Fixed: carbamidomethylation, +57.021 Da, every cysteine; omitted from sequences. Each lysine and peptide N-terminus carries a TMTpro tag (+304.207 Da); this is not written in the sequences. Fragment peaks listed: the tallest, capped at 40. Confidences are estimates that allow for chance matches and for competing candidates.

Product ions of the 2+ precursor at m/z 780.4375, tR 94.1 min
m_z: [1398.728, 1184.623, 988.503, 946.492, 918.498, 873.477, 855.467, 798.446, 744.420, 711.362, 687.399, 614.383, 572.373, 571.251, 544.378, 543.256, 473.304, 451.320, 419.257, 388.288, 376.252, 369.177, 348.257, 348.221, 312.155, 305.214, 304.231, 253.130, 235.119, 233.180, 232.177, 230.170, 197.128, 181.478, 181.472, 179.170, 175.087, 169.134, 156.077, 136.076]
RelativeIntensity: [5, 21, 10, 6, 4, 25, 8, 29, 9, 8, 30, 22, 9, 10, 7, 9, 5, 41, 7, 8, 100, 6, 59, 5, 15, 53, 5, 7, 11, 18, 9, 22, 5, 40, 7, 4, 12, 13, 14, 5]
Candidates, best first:
  APVDGW[Oxidation]YK: strong
Molecular formula: C61[13C]14H112N12[15N]4O19
Monoisotopic mass: 1558.8641 Da
Mass error: -2.3 ppm
Intensity explained: 72%
Bonds covered: 7 of 7
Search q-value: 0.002
Neutral mass: 1558.860 Da
Peaks accounted for: Y immonium at 136.076, internal PV-CO at 169.134, internal PV at 197.128, intact tag at 305.214, internal PVD at 312.155, a1 at 348.257, internal PVDG at 369.177, b1 at 376.252, y1 at 451.320, b2 at 473.304, a3 at 544.378, internal PVDGW[Oxidation] at 571.251, b3 at 572.373, y2 at 614.383, b4 at 687.399, b5 at 744.420, y3-H2O at 798.446, y4-H2O at 855.467, y4 at 873.477, a6 at 918.498, b6 at 946.492, y5 at 988.503, y7 at 1184.623

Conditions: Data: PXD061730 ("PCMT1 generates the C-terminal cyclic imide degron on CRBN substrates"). Species listed for the study: Homo sapiens and Mus musculus. Sample conditions: run type: fraction series; material: hippocampus; tmt channels: wild type and Crbn knockout mice (4 each); fraction: 14. Digestion protease: trypsin. These are HCD spectra acquired on Orbitrap Eclipse.